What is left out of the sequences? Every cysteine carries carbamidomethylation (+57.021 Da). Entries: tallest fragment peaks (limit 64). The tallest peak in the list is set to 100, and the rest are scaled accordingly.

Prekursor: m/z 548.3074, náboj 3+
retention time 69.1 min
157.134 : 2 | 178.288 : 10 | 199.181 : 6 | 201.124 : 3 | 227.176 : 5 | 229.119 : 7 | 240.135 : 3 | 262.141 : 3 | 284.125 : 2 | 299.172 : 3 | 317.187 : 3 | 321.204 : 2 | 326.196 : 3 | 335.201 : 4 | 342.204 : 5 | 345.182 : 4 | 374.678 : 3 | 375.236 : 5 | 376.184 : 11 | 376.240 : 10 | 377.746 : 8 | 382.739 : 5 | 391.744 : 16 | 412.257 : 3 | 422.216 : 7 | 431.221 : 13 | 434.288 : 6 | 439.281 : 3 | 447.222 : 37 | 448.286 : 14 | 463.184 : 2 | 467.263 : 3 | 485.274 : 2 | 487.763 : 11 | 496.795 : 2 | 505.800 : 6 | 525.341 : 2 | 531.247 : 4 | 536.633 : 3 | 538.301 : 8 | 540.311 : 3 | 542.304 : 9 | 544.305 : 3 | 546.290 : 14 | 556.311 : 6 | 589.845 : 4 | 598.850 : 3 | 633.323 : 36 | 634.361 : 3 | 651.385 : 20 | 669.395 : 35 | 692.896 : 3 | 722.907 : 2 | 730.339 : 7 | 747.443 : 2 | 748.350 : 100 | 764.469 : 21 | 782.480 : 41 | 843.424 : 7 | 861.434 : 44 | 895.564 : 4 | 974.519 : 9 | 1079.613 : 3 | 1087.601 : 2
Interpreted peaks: y2 262.14 | y3 376.18 | y4 447.22 | y5 546.29 | y6 633.32 | y7 748.35 | y7 2+ 374.68 | y8 861.43 | y8 2+ 431.22 | y9 974.52 | y9 2+ 487.76 | y10 1087.60 | y10 2+ 544.31 | b4 485.27 | b5 556.31 | b6 669.40 | b6 2+ 335.20 | b7 782.48 | b7 2+ 391.74 | b8 895.56 | b8 2+ 448.29 | b9 2+ 505.80 | b11 2+ 598.85 | y7-H2O 730.34 | y8-H2O 843.42 | y8-H2O 2+ 422.22 | b2-H2O 240.14 | b4-H2O 467.26 | b5-H2O 538.30 | b6-H2O 651.39 | b6-H2O 2+ 326.20 | b7-H2O 764.47 | b7-H2O 2+ 382.74 | b8-H2O 2+ 439.28 | b9-H2O 2+ 496.80 | b10-H2O 1079.61 | b10-H2O 2+ 540.31 | b11-H2O 2+ 589.85 | p-H2O 3+ 542.30 | internal LL-CO 199.18 | internal LD-CO 201.12 | internal LL 227.18 | internal LD 229.12 | internal NLA 299.17 | internal LLD 342.20 | internal NLAL 412.26
Assignment: EKNLALLLDSVANDK
Chance of being right: 99%
Could also be: none
Modifications: none; Chemical formula: C71H123N19O25; Monoisotopic mass: 1641.8938 Da; Mass error: +4.0 ppm; Share of listed intensity explained: 88%; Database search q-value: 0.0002; Source protein: Cytosol non-specific dipeptidase (pepD, P15288); Location: 295-309; Protein's organism: Escherichia coli; Precursor neutral mass: 1641.900 Da; Stretches of unproven order: E1-L4, D14-K15

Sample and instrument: Derived from Escherichia coli. Whole-cell cross-linking of E. coli, RpoB pull-down, digestion, peptide size-exclusion chromatography fractionation; LC-MS/MS on Orbitrap Fusion Lumos. Experimental condition: fraction: peptide SEC fraction 9. The enzyme used for digestion was trypsin. Note that the data were acquired on Orbitrap Fusion Lumos with HCD fragmentation.